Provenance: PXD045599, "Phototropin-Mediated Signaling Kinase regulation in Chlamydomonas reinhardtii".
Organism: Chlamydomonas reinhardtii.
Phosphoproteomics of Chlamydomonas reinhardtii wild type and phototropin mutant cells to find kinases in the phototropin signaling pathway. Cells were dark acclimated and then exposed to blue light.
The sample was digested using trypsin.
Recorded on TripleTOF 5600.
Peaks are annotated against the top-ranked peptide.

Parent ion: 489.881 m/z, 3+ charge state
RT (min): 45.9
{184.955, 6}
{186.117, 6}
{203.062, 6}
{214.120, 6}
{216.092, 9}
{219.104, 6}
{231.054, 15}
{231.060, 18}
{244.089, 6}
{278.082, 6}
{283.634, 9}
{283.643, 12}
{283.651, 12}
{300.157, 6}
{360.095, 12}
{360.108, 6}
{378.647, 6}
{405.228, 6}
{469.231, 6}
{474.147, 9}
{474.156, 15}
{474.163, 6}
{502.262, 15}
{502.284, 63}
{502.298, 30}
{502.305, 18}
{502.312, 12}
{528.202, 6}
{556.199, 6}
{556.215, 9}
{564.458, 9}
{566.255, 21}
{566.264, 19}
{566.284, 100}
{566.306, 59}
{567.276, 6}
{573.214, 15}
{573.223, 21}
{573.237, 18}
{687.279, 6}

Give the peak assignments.
469.231 [y3] | 566.284 [y4] | 283.643 [y4^2] | 231.060 [b2] | 360.108 [b3] | 474.147 [b4] | 573.214 [b5] | 405.228 [y3-CH4SO] | 502.284 [y4-CH4SO] | 556.199 [b5-NH3]

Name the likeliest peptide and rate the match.
DDENVNSQPFM(+15.99)R
Assignment confidence: confident, 99%
Could also be: none close